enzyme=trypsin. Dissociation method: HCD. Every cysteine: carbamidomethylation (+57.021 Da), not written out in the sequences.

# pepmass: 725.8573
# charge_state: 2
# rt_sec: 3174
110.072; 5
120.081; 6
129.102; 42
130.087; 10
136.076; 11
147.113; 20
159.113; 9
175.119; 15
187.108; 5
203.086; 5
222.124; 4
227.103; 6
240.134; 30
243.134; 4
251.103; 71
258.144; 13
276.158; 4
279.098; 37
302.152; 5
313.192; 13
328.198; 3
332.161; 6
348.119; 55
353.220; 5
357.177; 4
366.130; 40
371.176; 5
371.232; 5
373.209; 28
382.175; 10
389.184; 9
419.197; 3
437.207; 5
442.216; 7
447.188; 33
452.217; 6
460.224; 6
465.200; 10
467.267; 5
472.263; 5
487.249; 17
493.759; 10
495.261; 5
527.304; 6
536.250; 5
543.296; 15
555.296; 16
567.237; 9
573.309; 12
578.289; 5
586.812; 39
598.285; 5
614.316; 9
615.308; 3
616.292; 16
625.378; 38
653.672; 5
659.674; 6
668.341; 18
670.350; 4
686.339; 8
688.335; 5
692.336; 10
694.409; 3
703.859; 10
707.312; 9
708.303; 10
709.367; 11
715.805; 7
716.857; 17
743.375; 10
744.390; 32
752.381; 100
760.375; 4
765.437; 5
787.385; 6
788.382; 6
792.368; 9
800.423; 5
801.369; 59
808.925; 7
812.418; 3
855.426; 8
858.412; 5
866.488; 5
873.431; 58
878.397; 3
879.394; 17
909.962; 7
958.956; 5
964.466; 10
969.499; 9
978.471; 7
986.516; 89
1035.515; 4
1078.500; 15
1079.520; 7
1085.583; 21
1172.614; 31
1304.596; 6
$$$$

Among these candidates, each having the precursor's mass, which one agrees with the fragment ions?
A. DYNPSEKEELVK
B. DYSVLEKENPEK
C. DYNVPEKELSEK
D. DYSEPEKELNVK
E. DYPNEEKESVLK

Candidate B, DYSVLEKENPEK. b and y ions matched to peaks: 6 for A, 21 for B, 7 for C, 9 for D and 6 for E.

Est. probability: 0.99
Explained peaks: y8 (986.52); a2 (251.10); y7 (873.43); b3-H2O (348.12); y1-H2O (129.10); b3 (366.13); y10++ (586.81); b2 (279.10); b4-H2O (447.19); y6 (744.39); y10 (1172.61); y3 (373.21); y9 (1085.58); y1 (147.11); y11++ (668.34); y4 (487.25); prec-H2O++ (716.86); y5 (616.29); y9++ (543.30); b9 (1078.50); y2-H2O (258.14); imm(Y) (136.08); y1-NH3 (130.09); b4 (465.20); y8++ (493.76); b8 (964.47); internal-SV-CO (159.11); y8-NH3 (969.50); y7-H2O (855.43); internal-PE (227.10); b11 (1304.60); internal-LEK-H2O (353.22); b5 (578.29); internal-SV (187.11); y5-H2O (598.29); internal-LEK (371.23); y2 (276.16); internal-LE (243.13)